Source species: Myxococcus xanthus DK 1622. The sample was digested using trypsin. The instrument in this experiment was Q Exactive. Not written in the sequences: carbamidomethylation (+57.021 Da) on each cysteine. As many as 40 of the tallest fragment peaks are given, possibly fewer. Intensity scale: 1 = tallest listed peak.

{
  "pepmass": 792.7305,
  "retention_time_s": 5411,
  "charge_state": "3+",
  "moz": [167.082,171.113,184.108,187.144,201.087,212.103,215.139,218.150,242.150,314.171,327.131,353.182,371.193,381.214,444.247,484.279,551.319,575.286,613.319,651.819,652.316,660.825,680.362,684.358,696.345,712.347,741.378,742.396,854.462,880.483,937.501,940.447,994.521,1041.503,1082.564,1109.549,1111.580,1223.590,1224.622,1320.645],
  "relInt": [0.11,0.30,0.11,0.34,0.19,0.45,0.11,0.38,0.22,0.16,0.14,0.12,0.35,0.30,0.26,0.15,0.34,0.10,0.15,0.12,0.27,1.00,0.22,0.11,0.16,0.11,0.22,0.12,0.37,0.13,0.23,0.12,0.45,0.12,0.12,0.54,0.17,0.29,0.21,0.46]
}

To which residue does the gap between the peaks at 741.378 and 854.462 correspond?
The distance between the peaks is 113.084, which fits the residue mass of leucine or isoleucine (L/I), 113.084.

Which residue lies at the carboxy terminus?
K, lysine.

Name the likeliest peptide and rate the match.
AVAELEQLMAPNN[Deamidated]GGSLEGLYAK (confidence 98%)

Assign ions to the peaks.
- b2, 171.113
- int(PN-CO), 184.108
- int(AE), 201.087
- int(PN), 212.103
- y2, 218.150
- b3, 242.150
- int(AEL), 314.171
- int(PNN[Deamidated]), 327.131
- b4-H2O, 353.182
- b4, 371.193
- y3, 381.214
- b5, 484.279
- y5, 551.319
- b6, 613.319
- y13-H2O(2+), 651.819
- y13-NH3(2+), 652.316
- y13(2+), 660.825
- y6, 680.362
- y14(2+), 696.345
- y20(3+), 712.347
- b7, 741.378
- b8, 854.462
- y8, 880.483
- y9, 937.501
- y10, 994.521
- y11, 1109.549
- y12, 1223.590
- y13, 1320.645